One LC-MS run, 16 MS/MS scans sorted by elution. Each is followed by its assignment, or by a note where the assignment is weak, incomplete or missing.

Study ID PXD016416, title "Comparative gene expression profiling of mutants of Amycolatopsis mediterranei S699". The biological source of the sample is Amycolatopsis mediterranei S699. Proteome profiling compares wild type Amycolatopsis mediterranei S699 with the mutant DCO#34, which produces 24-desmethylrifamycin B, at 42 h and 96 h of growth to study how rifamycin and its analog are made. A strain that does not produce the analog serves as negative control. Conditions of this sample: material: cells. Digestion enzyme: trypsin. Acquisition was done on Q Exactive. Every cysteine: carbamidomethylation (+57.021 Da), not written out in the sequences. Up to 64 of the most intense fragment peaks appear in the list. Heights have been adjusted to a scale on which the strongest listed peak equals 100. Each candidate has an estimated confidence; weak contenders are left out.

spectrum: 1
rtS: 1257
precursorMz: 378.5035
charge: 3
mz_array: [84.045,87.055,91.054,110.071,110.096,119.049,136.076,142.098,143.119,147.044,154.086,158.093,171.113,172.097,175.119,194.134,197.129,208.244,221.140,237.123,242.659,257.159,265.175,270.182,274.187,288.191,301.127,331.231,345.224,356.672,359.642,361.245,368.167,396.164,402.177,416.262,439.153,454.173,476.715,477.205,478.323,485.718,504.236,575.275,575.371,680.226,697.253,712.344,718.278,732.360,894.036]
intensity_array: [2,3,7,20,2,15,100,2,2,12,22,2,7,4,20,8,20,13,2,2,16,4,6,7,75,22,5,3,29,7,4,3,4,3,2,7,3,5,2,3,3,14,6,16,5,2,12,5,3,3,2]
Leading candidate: YGSNHADDVR, probability 99%
Marked peaks: 87.055 (immonium N); 110.071 (immonium H); 136.076 (immonium Y); 158.093 (y1-17); 175.119 (y1); 257.159 (y2-17); 274.187 (y2); 356.672 (y6^2); 396.164 (GSNH internal); 439.153 (HADD internal); 476.715 (y9-18^2); 477.205 (y9-17^2); 485.718 (y9^2); 504.236 (y4); 575.275 (y5); 712.344 (y6)
Probable co-eluting peptide: TYHSNDAAVR, 3+, precursor 378.52. Ions: 345.224 (y3); 402.177 (b3); 416.262 (y4); 718.278 (b6); 732.360 (y7)

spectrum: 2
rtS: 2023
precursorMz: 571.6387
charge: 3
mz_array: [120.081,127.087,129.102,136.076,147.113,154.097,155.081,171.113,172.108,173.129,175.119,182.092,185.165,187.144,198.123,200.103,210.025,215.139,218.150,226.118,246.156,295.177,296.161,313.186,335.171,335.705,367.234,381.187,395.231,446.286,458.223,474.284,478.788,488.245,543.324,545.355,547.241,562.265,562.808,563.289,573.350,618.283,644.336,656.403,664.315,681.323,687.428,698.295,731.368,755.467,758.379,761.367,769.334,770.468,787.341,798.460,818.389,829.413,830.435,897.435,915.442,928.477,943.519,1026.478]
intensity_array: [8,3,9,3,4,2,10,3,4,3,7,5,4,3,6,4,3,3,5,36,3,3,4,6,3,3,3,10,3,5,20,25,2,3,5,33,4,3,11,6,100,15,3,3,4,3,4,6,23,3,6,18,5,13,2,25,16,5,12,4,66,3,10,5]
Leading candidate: RVAFVPQPGPTSEEAK, probability 99%
Marked peaks: 120.081 (b2-17^2); 127.087 (PG-28 internal); 129.102 (y1-18); 147.113 (y1); 155.081 (PG internal); 171.113 (VA internal); 198.123 (PQ-28 internal); 218.150 (y2); 226.118 (PQ internal); 335.705 (b6^2); 381.187 (y7^2); 446.286 (a4); 458.223 (y9^2); 474.284 (b4); 545.355 (a5); 562.265 (y11-17^2); 573.350 (b5); 664.315 (y6); 761.367 (y7); 770.468 (a7); 798.460 (b7); 818.389 (y8); 897.435 (y9-18); 915.442 (y9); 1026.478 (y10-17)

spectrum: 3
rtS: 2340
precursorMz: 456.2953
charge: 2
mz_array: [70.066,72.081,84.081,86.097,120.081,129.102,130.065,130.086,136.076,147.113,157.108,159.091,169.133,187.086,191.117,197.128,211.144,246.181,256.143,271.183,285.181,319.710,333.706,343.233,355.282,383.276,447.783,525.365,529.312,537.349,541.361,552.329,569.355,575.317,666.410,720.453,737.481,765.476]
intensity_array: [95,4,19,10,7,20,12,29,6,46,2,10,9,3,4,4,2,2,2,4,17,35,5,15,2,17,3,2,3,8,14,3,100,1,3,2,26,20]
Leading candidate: RLLWPVK, probability 98%
Marked peaks: 70.066 (immonium P); 72.081 (immonium V); 84.081 (immonium K-17); 86.097 (immonium L/I); 129.102 (y1-18); 130.086 (y1-17); 147.113 (y1); 159.091 (immonium W); 169.133 (PV-28 internal); 197.128 (PV internal); 246.181 (y2); 285.181 (b4^2); 333.706 (b5^2); 343.233 (y3); 355.282 (a3); 383.276 (b3); 447.783 (p-17^2); 529.312 (y4); 541.361 (a4); 552.329 (b4-17); 569.355 (b4); 666.410 (b5); 737.481 (a6); 765.476 (b6)

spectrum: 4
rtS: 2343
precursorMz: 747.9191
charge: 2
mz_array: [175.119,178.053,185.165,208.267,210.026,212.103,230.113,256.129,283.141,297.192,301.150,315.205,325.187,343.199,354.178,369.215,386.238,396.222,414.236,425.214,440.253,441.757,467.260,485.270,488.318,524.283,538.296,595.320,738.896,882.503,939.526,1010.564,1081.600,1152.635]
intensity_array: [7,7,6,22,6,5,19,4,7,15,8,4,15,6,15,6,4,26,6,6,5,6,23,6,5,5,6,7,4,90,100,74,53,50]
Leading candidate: AGTIAAAGPPAEVLTR, probability 99%
Marked peaks: 175.119 (y1); 212.103 (b3-18); 230.113 (b3); 315.205 (a4); 325.187 (b4-18); 343.199 (b4); 386.238 (a5); 396.222 (b5-18); 414.236 (b5); 441.757 (y8^2); 467.260 (b6-18); 485.270 (b6); 488.318 (y4); 538.296 (b7-18); 595.320 (b8-18); 882.503 (y8); 939.526 (y9); 1010.564 (y10); 1081.600 (y11); 1152.635 (y12)

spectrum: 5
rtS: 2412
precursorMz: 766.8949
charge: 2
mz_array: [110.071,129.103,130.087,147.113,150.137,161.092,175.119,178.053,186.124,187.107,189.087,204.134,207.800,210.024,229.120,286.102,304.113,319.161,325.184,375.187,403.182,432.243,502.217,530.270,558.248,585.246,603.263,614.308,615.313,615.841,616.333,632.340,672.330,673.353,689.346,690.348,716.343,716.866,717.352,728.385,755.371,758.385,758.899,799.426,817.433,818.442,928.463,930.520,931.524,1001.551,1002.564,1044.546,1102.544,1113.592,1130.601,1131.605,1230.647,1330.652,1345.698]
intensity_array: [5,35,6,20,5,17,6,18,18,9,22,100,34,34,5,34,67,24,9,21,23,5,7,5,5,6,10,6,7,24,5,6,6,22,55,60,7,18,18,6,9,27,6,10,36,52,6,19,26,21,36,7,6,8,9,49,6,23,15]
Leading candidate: TSDVEALKGAELDGK, probability 99%
Marked peaks: 129.103 (y1-18); 130.087 (y1-17); 147.113 (y1); 161.092 (a2); 186.124 (y2-18); 187.107 (y2-17); 189.087 (b2); 204.134 (y2); 229.120 (VE internal); 286.102 (b3-18); 304.113 (b3); 319.161 (y3); 375.187 (a4); 403.182 (b4); 432.243 (y4); 585.246 (b6-18); 603.263 (b6); 614.308 (y6-18); 689.346 (y7); 716.343 (b7); 758.385 (p-17^2); 799.426 (y8-18); 817.433 (y8); 930.520 (y9); 1001.551 (y10); 1130.601 (y11)

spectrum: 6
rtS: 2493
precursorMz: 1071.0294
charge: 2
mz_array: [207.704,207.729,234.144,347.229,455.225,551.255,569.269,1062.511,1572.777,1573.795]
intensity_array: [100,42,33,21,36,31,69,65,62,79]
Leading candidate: GPDGKNPFNSASTTGYSLISK, probability 60% / another sequence or form, probability 40%
Marked peaks: 234.144 (y2); 347.229 (y3); 455.225 (b5); 551.255 (b6-18); 569.269 (b6); 1062.511 (p-17^2); 1572.777 (y15)

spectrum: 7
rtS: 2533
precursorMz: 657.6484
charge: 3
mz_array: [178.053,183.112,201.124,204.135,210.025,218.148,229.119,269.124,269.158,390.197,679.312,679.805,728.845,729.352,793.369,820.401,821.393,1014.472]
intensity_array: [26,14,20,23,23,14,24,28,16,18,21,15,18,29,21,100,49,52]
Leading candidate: AGGTVEVDEVGHPWFGEGK, probability 90%
Marked peaks: 183.112 (TV-18 internal); 201.124 (TV internal); 204.135 (y2); 229.119 (VE internal); 269.124 (b4-18); 390.197 (y4); 679.312 (y12^2); 728.845 (y13^2); 729.352 (b8); 793.369 (y14^2); 820.401 (y7); 1014.472 (b11)

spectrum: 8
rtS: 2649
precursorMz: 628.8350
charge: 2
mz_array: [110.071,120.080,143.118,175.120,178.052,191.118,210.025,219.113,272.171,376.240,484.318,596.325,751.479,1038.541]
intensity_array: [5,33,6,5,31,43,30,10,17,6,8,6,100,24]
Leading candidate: AFDGDPGILVPR, probability 90%
Marked peaks: 120.080 (immonium F); 175.120 (y1); 191.118 (a2); 219.113 (b2); 272.171 (y2); 376.240 (y7^2); 484.318 (y4); 751.479 (y7); 1038.541 (y10)

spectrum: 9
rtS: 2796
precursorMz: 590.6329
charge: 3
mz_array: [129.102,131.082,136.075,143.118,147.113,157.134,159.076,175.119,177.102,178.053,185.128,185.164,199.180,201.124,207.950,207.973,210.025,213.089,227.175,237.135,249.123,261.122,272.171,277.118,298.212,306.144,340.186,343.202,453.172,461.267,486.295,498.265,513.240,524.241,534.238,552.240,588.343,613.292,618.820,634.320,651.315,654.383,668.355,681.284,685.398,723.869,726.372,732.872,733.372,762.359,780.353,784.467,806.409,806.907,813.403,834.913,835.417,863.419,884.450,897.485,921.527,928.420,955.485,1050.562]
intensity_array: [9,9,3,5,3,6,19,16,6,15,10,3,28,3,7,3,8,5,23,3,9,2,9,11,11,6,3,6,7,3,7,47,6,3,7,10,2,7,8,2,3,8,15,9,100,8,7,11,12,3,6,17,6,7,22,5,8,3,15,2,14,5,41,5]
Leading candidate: TGFEVDAEHVPSQVVR, probability 99%
Marked peaks: 131.082 (a2); 159.076 (b2); 175.119 (y1); 306.144 (b3); 343.202 (y6^2); 453.172 (DAEH internal); 461.267 (y8^2); 534.238 (b10-18^2); 588.343 (y5); 618.820 (y11^2); 668.355 (y12^2); 685.398 (y6); 723.869 (y13-18^2); 732.872 (y13^2); 733.372 (y13^2 M+1); 784.467 (y7); 806.409 (y14^2); 806.907 (y14^2 M+1); 834.913 (y15^2); 835.417 (y15^2 M+1); 921.527 (y8); 1050.562 (y9)

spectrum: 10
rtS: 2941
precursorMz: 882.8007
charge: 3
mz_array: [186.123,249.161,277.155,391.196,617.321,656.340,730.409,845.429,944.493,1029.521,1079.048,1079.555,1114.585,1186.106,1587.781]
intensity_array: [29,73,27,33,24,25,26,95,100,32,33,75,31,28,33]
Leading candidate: LYNVVAYHVDKETGIVDLAEIER, probability 90%
Marked peaks: 249.161 (a2); 277.155 (b2); 391.196 (b3); 617.321 (y5); 730.409 (y6); 845.429 (y7); 944.493 (y8); 1029.521 (y18^2); 1079.048 (y19^2); 1079.555 (y19^2 M+1); 1114.585 (y10); 1587.781 (y14)

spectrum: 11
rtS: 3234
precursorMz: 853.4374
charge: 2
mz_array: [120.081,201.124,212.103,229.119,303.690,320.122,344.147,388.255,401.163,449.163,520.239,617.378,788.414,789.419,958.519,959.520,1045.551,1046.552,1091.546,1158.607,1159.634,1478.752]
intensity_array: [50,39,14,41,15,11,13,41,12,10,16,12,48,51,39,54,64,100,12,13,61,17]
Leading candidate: VEDGFLSGIGDLDGALK, probability 90%
Marked peaks: 120.081 (immonium F); 201.124 (a2); 229.119 (b2); 320.122 (DGF internal); 344.147 (b3); 388.255 (y4); 401.163 (b4); 788.414 (y8); 958.519 (y10); 1045.551 (y11)

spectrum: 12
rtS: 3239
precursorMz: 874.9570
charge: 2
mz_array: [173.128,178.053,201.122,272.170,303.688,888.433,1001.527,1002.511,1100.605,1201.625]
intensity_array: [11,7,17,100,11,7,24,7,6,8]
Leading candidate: TVFAETVIESLATDPR, probability 90%
Marked peaks: 173.128 (a2); 201.122 (b2); 272.170 (y2); 888.433 (y8); 1001.527 (y9); 1100.605 (y10); 1201.625 (y11)

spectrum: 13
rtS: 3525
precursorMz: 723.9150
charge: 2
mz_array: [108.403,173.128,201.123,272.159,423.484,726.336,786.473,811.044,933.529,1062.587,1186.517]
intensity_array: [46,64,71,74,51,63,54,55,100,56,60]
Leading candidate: SLALEFVELLGGAK, probability 90%
Marked peaks: 173.128 (a2); 201.123 (b2); 272.159 (b3); 786.473 (y8); 933.529 (y9); 1062.587 (y10)

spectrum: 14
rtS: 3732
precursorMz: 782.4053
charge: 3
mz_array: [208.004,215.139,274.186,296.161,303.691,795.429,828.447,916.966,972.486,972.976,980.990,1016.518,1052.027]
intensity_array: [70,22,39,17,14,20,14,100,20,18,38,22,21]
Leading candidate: ELAAQGADVEATIRDLTTTDVR, probability 90%
Marked peaks: 215.139 (a2); 274.186 (y2); 296.161 (y5^2); 795.429 (y14^2); 916.966 (y17^2); 972.486 (y18-17^2); 980.990 (y18^2); 1016.518 (y19^2); 1052.027 (y20^2)

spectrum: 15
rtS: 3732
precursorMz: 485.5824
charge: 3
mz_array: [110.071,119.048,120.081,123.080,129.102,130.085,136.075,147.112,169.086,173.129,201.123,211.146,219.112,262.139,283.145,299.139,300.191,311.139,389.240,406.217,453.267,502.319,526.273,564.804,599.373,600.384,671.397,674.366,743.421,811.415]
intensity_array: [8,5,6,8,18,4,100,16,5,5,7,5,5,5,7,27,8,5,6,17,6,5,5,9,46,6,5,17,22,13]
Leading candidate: YYFAVHALDLDK, probability 90%
Marked peaks: 110.071 (immonium H); 120.081 (immonium F); 129.102 (y1-18); 130.085 (y1-17); 136.075 (immonium Y); 147.112 (y1); 219.112 (FA internal); 262.139 (y2); 299.139 (a2); 311.139 (YF internal); 406.217 (y7^2); 564.804 (y10^2); 674.366 (y6); 811.415 (y7)

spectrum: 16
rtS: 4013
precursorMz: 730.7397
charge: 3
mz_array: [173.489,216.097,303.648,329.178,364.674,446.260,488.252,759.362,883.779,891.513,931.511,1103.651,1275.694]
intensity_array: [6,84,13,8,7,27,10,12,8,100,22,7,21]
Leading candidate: TNLPGVYAVGDIVPGLQLAHR, probability 90%
Marked peaks: 216.097 (b2); 329.178 (b3); 446.260 (y8^2); 891.513 (y8); 931.511 (y18^2); 1103.651 (y10); 1275.694 (y12)